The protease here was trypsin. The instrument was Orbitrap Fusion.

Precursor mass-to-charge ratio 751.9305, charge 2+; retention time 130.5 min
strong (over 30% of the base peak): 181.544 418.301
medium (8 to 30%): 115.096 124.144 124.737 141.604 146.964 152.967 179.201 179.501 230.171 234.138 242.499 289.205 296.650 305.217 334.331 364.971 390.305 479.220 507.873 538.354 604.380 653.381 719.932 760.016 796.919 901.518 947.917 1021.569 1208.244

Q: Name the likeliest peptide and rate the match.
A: (+304.21)-IWM(+15.99)VDSK(+304.21), 0.99

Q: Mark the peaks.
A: 538.354 y2 +SK(+304.21), 653.381 y3 +D, 418.301 b1 +(+304.21)-I, 604.380 b2 +W, 1021.569 y6-CH4SO, 390.305 a1, 719.932 p-CH4SO++, 305.217 whole tag

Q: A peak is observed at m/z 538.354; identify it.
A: m/z: 538.354 | Ion: y2 | Description: the last 2 residues (SK), charge 1+

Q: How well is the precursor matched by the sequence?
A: The calculated m/z equals 751.9303; accordingly, the error equals +0.3 ppm.

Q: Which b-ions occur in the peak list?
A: b1 and b2.

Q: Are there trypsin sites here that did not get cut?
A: No site was missed.